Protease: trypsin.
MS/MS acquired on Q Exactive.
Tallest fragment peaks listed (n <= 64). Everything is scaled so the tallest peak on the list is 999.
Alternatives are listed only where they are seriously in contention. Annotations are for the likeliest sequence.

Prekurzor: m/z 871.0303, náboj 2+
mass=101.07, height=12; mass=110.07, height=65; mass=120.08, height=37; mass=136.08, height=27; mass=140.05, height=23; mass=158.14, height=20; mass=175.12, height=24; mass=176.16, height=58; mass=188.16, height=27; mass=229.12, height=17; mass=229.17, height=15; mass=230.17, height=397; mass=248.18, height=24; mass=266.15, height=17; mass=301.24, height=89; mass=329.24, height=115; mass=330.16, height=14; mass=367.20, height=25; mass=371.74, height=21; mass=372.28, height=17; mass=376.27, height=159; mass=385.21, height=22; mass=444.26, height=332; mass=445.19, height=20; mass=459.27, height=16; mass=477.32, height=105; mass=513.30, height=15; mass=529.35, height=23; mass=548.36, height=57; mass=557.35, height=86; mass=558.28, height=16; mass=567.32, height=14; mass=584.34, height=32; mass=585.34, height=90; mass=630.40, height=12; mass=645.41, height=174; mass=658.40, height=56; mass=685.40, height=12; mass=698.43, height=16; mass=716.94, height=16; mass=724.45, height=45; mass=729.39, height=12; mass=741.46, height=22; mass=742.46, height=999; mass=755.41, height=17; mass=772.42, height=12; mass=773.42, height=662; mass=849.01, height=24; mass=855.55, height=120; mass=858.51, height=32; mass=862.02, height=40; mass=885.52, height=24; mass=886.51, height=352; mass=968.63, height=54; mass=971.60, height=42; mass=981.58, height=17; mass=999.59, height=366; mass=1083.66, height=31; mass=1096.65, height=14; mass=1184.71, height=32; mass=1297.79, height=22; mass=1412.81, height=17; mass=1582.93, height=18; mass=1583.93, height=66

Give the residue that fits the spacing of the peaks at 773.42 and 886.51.
Measured gap 113.09 versus residue mass 113.08: a match to leucine or isoleucine (L/I).

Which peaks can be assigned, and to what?
376.27: y1 +K(tmt); 477.32: y2 +T; 548.36: y3 +A; 645.41: y4 +P; 742.46: y5 +P; 855.55: y6 +L; 968.63: y7 +I; 1083.66: y8 +D; 1184.71: y9 +T; 1297.79: y10 +L; 1412.81: y11 +D; 329.24: b1 +(tmt)-V; 444.26: b2 +D; 557.35: b3 +L; 658.40: b4 +T; 773.42: b5 +D; 886.51: b6 +I; 999.59: b7 +L; 1096.65: b8 +P; 724.45: y5-H2O; 584.34: y9-NH3++; 755.41: b5-H2O; 981.58: b7-H2O; 301.24: a1; 529.35: a3; 630.40: a4; 858.51: a6; 971.60: a7; 862.02: parent-H2O++; 229.12: int(DL); 266.15: int(PPA); 330.16: int(DLT); 367.20: int(PPAT); 445.19: int(DLTD); 230.17: whole tag

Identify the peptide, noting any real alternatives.
(tmt)-VDLTDILPPATK(tmt) (near certain)

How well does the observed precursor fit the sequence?
The error is +1.2 ppm relative to the theoretical m/z of 871.0292.

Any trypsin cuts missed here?
None.

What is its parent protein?
U4/U6 small nuclear ribonucleoprotein Prp31 (NEMVEDRAFT_v1g193135, A7SSP9), residues 147 to 158.

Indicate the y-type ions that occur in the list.
y1, y2, y3, y4, y5, y6, y7, y8, y9, y10 and y11.